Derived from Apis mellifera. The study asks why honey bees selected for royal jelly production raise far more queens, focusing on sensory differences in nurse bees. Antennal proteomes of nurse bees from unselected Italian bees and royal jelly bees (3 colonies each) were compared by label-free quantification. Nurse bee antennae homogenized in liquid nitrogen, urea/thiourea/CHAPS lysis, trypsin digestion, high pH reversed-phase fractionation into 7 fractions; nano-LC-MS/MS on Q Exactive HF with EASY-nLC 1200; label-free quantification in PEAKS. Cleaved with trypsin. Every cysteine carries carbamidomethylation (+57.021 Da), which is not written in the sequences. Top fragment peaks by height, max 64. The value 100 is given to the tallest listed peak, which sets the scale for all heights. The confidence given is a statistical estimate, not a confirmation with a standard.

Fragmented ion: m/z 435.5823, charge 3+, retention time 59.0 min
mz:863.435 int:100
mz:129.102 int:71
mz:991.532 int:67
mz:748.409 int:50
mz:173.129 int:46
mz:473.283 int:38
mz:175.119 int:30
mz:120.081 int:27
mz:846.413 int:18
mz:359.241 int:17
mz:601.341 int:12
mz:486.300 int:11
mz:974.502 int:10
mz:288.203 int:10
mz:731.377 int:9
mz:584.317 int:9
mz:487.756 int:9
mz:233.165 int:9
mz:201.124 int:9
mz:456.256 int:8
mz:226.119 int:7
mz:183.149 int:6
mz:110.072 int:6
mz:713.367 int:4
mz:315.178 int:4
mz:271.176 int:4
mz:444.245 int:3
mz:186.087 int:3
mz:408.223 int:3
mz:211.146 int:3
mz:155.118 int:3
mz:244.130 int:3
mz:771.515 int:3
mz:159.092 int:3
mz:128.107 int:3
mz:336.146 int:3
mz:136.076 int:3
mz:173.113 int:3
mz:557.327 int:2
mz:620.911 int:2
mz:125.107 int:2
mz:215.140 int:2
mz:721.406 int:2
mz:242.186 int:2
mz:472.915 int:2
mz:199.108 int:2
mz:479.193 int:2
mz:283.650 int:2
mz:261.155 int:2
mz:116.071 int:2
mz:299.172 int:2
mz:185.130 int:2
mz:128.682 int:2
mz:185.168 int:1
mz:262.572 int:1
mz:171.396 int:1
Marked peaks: 175.119 -> y1 +R, 288.203 -> y2 +I, 359.241 -> y3 +A, 473.283 -> y4 +N, 601.341 -> y5 +Q, 748.409 -> y6 +F, 863.435 -> y7 +D, 991.532 -> y8 +K, 201.124 -> b2 +LS, 557.327 -> b5 +IKD, 271.176 -> y2-NH3, 456.256 -> y4-NH3, 584.317 -> y5-NH3, 731.377 -> y6-NH3, 846.413 -> y7-NH3, 974.502 -> y8-NH3, 487.756 -> y8-NH3 2+, 408.223 -> b7-NH3 2+, 173.129 -> a2, 185.130 -> AI internal, 186.087 -> NA internal, 242.186 -> IK internal, 244.130 -> KD internal, 299.172 -> NAI internal, 444.245 -> SIKD internal, 120.081 -> imm F
Proposed peptide: LSIKDFQNAIR 99%
Modified residues: none
Molecular formula: C58H97N17O17
Mass error: +0.2 ppm
Bonds covered: 9 of 10
Specificity: one end was not made by the enzyme
Residues the ladder does not order: L1-S2